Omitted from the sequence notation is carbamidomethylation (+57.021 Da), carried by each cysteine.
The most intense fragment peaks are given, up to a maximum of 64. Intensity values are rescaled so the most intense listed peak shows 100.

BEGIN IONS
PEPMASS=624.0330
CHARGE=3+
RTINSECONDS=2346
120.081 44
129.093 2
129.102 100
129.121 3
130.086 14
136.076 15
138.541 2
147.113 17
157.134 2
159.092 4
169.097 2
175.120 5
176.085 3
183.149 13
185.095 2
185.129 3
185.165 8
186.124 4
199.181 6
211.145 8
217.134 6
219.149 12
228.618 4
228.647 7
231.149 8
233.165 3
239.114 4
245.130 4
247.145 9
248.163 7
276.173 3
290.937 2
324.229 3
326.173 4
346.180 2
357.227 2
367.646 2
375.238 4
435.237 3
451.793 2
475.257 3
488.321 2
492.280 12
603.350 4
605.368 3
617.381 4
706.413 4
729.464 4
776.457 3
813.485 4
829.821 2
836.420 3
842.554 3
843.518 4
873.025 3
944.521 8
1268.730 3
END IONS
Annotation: 120.081 is Imm-F, 129.102 is y1-18, 130.086 is y1-17, 147.113 is y1, 248.163 is y2, 276.173 is b2, 324.229 is int. PLI, 326.173 is int. LDP, 357.227 is b3-18, 375.238 is b3, 475.257 is y4-17, 488.321 is b4, 492.280 is y4, 603.350 is b5, 605.368 is y5, 706.413 is y6, 813.485 is b7, 944.521 is y8
Matches:
#1 KFVLDPLITHTLPFTK, probability 0.99
Mass error: +0.4 ppm
Bonds covered: 11 of 15
Neutral mass: 1869.077 Da
Residues the ladder does not order: K1-F2, P6-L7, T9-H10, P13-F14

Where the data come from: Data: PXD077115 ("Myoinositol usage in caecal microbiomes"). Species sampled: Gallus gallus. Digestion enzyme: trypsin. Instrument and fragmentation method: Q Exactive HF, HCD.